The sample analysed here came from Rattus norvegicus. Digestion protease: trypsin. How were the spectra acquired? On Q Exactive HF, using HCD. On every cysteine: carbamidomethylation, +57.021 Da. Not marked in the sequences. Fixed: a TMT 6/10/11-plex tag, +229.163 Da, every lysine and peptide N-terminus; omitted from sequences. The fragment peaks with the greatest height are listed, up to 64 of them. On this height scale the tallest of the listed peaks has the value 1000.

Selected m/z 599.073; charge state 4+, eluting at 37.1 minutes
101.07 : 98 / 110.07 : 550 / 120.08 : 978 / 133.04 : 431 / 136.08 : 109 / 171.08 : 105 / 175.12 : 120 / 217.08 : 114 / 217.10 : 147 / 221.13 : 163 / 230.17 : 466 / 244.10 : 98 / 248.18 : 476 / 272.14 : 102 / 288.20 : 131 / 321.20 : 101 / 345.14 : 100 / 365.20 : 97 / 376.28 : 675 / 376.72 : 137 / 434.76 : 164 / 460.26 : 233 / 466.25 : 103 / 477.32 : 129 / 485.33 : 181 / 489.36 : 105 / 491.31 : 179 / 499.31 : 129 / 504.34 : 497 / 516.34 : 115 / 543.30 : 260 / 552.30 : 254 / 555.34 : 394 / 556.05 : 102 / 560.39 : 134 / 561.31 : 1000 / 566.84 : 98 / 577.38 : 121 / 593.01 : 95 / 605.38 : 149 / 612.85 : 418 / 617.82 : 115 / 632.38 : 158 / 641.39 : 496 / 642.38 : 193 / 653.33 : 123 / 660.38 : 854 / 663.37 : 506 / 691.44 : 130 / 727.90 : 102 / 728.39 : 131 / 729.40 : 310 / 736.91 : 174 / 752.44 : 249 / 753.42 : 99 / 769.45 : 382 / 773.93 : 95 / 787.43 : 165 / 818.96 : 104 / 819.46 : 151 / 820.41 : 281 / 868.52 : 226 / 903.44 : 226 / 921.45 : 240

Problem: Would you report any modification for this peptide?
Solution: No reportable modification.

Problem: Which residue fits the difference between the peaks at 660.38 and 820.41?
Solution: The two peaks differ by 160.03; this matches cysteine (C) with carbamidomethylation, residue mass 160.03.

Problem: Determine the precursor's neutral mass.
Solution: 2392.263 Da, i.e. (m/z − 1.00728) × 4.

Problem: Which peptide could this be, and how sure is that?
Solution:
1) TETVCTFTDGALVQHQK (confidence 0.99)

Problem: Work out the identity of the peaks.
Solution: 101.07 is imm(Q) | 110.07 is imm(H) | 120.08 is imm(F) | 133.04 is imm(C(cam)) | 230.17 is intact tag | 321.20 is y3^2 | 345.14 is TDGA internal | 376.28 is y1 | 376.72 is y4-NH3^2 | 434.76 is y5^2 | 460.26 is b2 | 491.31 is y6^2 | 504.34 is y2 | 543.30 is b3-H2O | 555.34 is y8^2 | 561.31 is b3 | 612.85 is y9^2 | 632.38 is a4 | 641.39 is y3 | 660.38 is b4 | 663.37 is y10^2 | 727.90 is y11-H2O^2 | 728.39 is y11-NH3^2 | 736.91 is y11^2 | 769.45 is y4 | 787.43 is y12^2 | 820.41 is b5 | 868.52 is y5 | 903.44 is b6-H2O | 921.45 is b6

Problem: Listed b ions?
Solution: b2, b3, b4, b5 and b6.

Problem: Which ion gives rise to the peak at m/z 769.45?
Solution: Peak m/z 769.45 -> y4: the last 4 residues (QHQK), charge 1+.